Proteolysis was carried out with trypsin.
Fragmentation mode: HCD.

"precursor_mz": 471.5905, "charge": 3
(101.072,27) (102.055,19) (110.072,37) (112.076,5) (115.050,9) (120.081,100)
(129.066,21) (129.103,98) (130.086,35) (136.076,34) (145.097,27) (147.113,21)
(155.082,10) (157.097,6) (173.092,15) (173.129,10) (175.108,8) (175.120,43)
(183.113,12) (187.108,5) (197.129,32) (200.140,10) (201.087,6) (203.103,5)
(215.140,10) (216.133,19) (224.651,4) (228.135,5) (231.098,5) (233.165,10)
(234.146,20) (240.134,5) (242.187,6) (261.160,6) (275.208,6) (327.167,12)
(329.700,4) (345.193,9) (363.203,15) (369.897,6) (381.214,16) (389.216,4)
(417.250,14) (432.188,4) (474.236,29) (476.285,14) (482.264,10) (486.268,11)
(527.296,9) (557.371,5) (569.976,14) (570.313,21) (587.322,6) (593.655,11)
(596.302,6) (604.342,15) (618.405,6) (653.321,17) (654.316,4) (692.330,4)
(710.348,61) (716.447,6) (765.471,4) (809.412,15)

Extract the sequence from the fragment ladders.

Precursor m/z 471.5905 at 3+ works out to 1411.750 Da neutral mass.

With water plus a proton (19.018) as the starting point, the y ladder from the C-terminus reads:
y1 147.113: +128.095 = K
y2 234.146: +87.033 = S
y3 381.214: +147.068 = F
y4 482.264: +101.050 = T
y5 596.302: +114.038 = N
y6 653.321: +57.019 = G
y7 710.348: +57.027 = G
y8 809.412: +99.064 = V
Last y ion to MH+: 603.34 = a stretch of undetermined residues

b series, read from the N-terminus, beginning at a proton (1.007):
b2 216.133: +215.126 = a gap, perhaps K + S
b3 363.203: +147.070 = F
b4 476.285: +113.082 = L/I
b5 604.342: +128.057 = Q

Result: <gap 215.126>FLQVGGNTFSK, incomplete where a mass is shown. L = Leu or Ile.

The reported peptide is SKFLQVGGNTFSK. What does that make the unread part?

215.126: SK, 215.127 by calculation
Its calculated mass is 1411.746 Da, and the precursor gives 1411.750.

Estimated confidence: 99%
Fragment annotation: 147.113 [y1]; 234.146 [y2]; 381.214 [y3]; 482.264 [y4]; 596.302 [y5]; 653.321 [y6]; 327.167 [y6(2+)]; 710.348 [y7]; 809.412 [y8]; 216.133 [b2]; 363.203 [b3]; 476.285 [b4]; 604.342 [b5]; 129.103 [y1-H2O]; 130.086 [y1-NH3]; 692.330 [y7-H2O]; 345.193 [b3-H2O]; 587.322 [b5-NH3]; 389.216 [internal FLQ]; 101.072 [imm Q]; 120.081 [imm F]